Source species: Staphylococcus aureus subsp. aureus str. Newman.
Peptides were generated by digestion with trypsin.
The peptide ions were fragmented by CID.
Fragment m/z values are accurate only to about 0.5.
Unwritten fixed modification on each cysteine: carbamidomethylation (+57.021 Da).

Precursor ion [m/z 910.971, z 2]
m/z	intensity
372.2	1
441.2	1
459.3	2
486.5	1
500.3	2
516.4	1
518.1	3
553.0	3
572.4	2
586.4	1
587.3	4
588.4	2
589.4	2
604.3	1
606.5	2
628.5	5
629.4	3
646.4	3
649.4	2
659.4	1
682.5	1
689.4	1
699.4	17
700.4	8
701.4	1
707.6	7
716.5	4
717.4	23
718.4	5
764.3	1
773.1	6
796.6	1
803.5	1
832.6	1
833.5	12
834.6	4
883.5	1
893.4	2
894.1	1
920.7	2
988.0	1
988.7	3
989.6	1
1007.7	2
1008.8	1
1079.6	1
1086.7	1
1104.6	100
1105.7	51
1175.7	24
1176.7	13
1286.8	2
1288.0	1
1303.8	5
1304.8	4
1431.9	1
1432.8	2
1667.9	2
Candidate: EFIQQAPSSPSYALFK[Label:13C(6)15N(2)]
P(correct): 0.50
Lower-ranked matches: EFIQQAPSSPSYAIFK[Label:13C(6)15N(2)] (confidence 0.50)
These differ only by I and L, which have the same mass.
Annotated peaks, taking the likeliest candidate: y7 at 833.5, y8 at 920.7, y10 at 1104.6, y10^2 at 553.0, y11 at 1175.7, y12 at 1303.8, y13^2 at 716.5, y14^2 at 773.1, b5 at 646.4, b6 at 717.4, b9 at 988.7, y13-H2O^2 at 707.6, b5-H2O at 628.5, b6-H2O at 699.4, y7+i at 834.6, y10+i at 1105.7, y11+i at 1176.7, y12+i at 1304.8